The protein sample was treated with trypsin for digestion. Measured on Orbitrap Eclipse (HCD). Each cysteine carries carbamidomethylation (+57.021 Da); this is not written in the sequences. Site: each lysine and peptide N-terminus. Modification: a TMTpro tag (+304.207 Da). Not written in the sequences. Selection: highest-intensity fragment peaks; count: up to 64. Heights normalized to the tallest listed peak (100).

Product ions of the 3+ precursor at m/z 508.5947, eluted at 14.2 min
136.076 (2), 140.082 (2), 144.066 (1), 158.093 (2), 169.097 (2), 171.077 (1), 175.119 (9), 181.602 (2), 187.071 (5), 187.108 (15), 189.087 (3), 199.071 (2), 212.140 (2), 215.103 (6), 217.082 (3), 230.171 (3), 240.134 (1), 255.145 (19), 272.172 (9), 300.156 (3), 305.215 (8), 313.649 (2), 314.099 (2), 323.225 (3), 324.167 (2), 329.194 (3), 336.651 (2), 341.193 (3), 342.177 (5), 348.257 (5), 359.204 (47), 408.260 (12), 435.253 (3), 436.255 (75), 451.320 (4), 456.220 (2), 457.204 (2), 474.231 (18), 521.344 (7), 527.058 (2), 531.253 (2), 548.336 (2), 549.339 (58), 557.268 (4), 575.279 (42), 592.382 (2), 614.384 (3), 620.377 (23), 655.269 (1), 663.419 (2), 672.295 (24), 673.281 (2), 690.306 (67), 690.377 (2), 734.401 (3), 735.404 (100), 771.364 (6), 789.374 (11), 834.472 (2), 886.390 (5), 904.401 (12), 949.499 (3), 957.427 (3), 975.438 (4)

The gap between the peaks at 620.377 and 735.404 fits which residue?
The spacing comes out at 115.027. That corresponds to aspartate (D), residue mass 115.027.

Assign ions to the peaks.
175.12,y(1)+ +R
272.17,y(2)+ +P
359.20,y(3)+ +S
474.23,y(4)+ +D
575.28,y(5)+ +T
690.31,y(6)+ +D
789.37,y(7)+ +V
904.40,y(8)+ +D
975.44,y(9)+ +A
436.26,b(1)+ +M
549.34,b(2)+ +I
620.38,b(3)+ +A
735.40,b(4)+ +D
834.47,b(5)+ +V
949.50,b(6)+ +D
158.09,y(1)-NH3+
255.15,y(2)-NH3+
341.19,y(3)-H2O+
342.18,y(3)-NH3+
456.22,y(4)-H2O+
457.20,y(4)-NH3+
557.27,y(5)-H2O+
672.30,y(6)-H2O+
673.28,y(6)-NH3+
336.65,y(6)-H2O++
771.36,y(7)-H2O+
886.39,y(8)-H2O+
957.43,y(9)-H2O+
408.26,a(1)+
521.34,a(2)+
592.38,a(3)+
187.07,int(AD)
187.11,int(DV-CO)
189.09,int(DT-CO)
199.07,int(DT-H2O)
215.10,int(DV)
217.08,int(DT)
300.16,int(IAD)
305.22,intact tag

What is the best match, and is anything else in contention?
* MIADVDTDSPR	99%

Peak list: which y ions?
y1, y2, y3, y4, y5, y6, y7, y8 and y9.

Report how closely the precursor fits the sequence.
Taking 508.5947 as the calculated m/z, the error equals 0.0 ppm.

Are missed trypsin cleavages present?
No missed sites.

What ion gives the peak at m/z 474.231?
The annotation at m/z 474.231 is y(4)+, which stands for the last 4 residues (DSPR), charge 1+.